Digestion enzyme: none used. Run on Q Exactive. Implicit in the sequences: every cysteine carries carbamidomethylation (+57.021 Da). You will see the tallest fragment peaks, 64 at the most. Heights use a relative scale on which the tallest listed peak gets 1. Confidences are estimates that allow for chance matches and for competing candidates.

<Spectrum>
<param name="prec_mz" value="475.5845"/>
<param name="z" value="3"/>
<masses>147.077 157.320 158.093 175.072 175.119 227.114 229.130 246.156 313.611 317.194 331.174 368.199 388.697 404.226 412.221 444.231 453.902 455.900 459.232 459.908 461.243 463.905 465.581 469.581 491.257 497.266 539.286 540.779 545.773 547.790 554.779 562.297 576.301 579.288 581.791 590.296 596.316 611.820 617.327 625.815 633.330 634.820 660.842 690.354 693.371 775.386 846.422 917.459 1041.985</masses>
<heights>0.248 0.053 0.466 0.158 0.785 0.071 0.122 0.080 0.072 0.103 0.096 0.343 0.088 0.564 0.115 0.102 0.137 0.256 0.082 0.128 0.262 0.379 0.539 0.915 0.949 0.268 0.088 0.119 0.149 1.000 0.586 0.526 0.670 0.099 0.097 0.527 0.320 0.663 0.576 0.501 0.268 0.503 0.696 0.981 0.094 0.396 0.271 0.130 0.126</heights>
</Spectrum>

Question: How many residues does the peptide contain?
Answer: Residue count: 14.

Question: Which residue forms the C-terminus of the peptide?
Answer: Arginine (R)

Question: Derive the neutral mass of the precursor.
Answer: That works out to 1423.732 Da: (m/z − 1.00728) × 3.

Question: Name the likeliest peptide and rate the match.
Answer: SSRTFRGAASSAAR (confidence 0.99)

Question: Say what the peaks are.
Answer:
m/z 147.08: a2
m/z 158.09: y1-NH3
m/z 175.07: b2
m/z 175.12: y1
m/z 229.13: y2-NH3
m/z 246.16: y2
m/z 317.19: y3
m/z 331.17: b3
m/z 368.20: b6++
m/z 404.23: y4
m/z 459.23: b9-NH3++
m/z 469.58: prec-H2O+++
m/z 491.26: y5
m/z 497.27: y10++
m/z 545.77: b11-H2O++
m/z 547.79: y11++
m/z 554.78: b11++
m/z 562.30: y6
m/z 579.29: b5
m/z 590.30: b12++
m/z 617.33: y12-NH3++
m/z 625.82: b13++
m/z 633.33: y7
m/z 660.84: y13-NH3++
m/z 690.35: y8
m/z 775.39: b7-NH3
m/z 846.42: b8-NH3
m/z 917.46: b9-NH3

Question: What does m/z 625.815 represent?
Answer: m/z 625.815 corresponds to b13++, i.e. the first 13 residues (SSRTFRGAASSAA), charge 2+.

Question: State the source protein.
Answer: Secretory carrier-associated membrane protein 2 (Scamp2, Q9ERN0, Mus musculus), residues 310 to 323.

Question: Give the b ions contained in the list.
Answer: b2, b3, b5, b6, b11, b12 and b13.